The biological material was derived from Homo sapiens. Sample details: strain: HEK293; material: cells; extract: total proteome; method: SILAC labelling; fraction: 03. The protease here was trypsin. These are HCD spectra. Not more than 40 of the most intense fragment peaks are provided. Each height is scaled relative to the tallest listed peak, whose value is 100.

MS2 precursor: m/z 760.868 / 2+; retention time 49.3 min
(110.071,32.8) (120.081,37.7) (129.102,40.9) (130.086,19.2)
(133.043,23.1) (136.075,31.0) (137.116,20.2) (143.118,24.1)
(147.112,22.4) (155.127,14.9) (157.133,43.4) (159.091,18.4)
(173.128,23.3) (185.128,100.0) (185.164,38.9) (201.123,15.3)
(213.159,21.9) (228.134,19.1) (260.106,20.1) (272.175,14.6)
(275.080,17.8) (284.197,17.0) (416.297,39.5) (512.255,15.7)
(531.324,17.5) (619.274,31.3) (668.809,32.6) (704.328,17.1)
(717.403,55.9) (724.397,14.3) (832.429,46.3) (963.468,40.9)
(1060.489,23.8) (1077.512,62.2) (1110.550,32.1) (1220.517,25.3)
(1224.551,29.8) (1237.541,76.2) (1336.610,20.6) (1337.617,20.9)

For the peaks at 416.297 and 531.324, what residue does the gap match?
The peaks are 115.027 apart, matching aspartate (D) with residue mass 115.027.

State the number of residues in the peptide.
It has 12 residues.

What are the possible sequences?
LAVC[Carbamidomethyl]NMDWDRLK, 99%

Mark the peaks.
185.128 = b2 | 1237.541 = y9 | 1077.512 = y8 | 717.403 = y5 | 832.429 = y6 | 157.133 = a2 | 963.468 = y7 | 129.102 = y1-H2O | 416.297 = y3 | 668.809 = y10²⁺ | 619.274 = y9²⁺ | 1220.517 = y9-NH3 | 1060.489 = y8-NH3 | 133.043 = immonium C(cam) | 147.112 = y1 | 1337.617 = y10 iso1 | 1336.610 = y10 | 260.106 = internal VC[Carbamidomethyl] | 130.086 = y1-NH3 | 159.091 = immonium W | 275.080 = internal C[Carbamidomethyl]N | 531.324 = y4 | 704.328 = y11²⁺ | 284.197 = b3